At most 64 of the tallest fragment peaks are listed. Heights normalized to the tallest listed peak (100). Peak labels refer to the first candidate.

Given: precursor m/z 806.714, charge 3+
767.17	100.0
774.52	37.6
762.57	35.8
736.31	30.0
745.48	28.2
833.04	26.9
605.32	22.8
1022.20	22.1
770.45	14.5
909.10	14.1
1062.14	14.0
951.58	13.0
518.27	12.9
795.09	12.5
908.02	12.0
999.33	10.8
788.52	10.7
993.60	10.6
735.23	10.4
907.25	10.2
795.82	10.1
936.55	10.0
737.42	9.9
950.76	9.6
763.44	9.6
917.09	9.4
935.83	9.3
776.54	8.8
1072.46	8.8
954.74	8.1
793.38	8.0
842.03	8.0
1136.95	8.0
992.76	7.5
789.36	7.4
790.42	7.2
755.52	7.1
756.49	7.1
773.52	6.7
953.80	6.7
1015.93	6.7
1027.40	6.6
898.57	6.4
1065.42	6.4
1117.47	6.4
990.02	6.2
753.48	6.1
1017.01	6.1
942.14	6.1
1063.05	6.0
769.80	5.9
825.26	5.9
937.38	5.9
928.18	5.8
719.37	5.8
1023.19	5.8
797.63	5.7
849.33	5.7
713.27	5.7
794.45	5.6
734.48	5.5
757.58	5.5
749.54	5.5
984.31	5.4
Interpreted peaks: 518.27 is y4; 605.32 is y5; 719.37 is y6-NH3; 736.31 is y6; 737.42 is y6 isotope; 770.45 is b7; 776.54 is b13-H2O++; 833.04 is b14-H2O++; 842.03 is b14++; 917.09 is y15++; 936.55 is y8; 937.38 is y8 isotope; 1065.42 is y9; 1072.46 is b18++
Top hit: ELNTQAIEQYYESLMSELEK (prob. 90%)
Formula: C105H164N24O39S | Calculated monoisotopic mass: 2417.1308 Da | Cleavages seen: 8 of 19 | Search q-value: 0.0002 | Source protein: Dystonin (BEMITA_LOCUS4293, A0A9P0A7J0) | Position in protein: 512-531 | Organism: Bemisia tabaci

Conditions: The sample comes from Bemisia tabaci. Sample conditions: material: whole adult insects; medium: cotton seedlings. The proteins were cleaved with trypsin. Instrument of acquisition: LTQ Orbitrap Velos. Expect fragment mass errors of up to 0.5 m/z.